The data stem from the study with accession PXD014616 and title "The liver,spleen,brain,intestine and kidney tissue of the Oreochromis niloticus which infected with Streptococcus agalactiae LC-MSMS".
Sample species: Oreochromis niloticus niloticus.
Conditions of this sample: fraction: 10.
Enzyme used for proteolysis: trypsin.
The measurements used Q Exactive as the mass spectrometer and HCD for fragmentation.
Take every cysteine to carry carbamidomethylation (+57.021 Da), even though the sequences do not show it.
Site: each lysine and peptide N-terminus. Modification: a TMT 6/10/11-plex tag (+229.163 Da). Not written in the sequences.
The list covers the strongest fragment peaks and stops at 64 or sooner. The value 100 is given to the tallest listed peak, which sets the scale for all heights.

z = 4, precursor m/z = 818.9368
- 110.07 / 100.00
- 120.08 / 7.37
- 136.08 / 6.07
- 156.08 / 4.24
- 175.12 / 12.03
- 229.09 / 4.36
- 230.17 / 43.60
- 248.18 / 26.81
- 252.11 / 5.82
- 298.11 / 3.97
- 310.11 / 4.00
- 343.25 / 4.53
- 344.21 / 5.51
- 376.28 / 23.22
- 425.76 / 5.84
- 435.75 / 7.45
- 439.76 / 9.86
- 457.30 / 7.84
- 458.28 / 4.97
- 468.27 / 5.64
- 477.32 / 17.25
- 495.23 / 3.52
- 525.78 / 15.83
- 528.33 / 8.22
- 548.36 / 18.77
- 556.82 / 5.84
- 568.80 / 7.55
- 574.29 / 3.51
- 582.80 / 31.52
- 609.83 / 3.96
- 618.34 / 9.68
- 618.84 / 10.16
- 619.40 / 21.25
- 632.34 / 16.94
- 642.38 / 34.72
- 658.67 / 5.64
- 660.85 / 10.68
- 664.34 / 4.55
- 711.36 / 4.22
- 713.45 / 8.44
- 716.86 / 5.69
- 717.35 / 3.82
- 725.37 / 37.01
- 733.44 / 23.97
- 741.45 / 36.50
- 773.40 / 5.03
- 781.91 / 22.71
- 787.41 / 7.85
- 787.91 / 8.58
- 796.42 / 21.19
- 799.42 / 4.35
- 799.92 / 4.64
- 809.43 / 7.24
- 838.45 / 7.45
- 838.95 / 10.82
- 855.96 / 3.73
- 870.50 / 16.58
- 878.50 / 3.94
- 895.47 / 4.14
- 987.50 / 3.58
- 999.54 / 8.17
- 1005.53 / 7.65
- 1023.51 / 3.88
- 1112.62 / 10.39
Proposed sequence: NLANVHGDNVGELINNSAVLEHNAATK 99%
Modified residues: only the fixed ones
Theoretical neutral mass: 3271.7315 Da
Precursor mass error: -4.1 ppm
Bond coverage: 23 of 26
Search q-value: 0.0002
Protein match: Signal transducer and activator of transcription (stat6, I3K1M6)
Location: 349-375
Organism: Oreochromis niloticus
Order not shown by the fragments: N16-V19
Interpreted peaks: 110.07 [immonium H], 229.09 [internal NN], 230.17 [intact tag], 252.11 [internal HN], 310.11 [internal HGD], 344.21 [b1], 376.28 [y1], 435.75 [y6++], 439.76 [b6++], 457.30 [b2], 468.27 [b7++], 477.32 [y2], 525.78 [b8++], 528.33 [b3], 548.36 [y3], 556.82 [y8++], 574.29 [b9-NH3++], 582.80 [b9++], 619.40 [y4], 632.34 [b10++], 642.38 [b4], 660.85 [b11++], 713.45 [a5], 716.86 [b12-NH3++], 725.37 [b12++], 733.44 [y5], 741.45 [b5], 773.40 [b13-NH3++], 781.91 [b13++], 838.45 [b14++], 838.95 [b14++ 13C], 855.96 [y14++], 870.50 [y6], 895.47 [b15++], 987.50 [b17-NH3++], 999.54 [y7], 1112.62 [y8]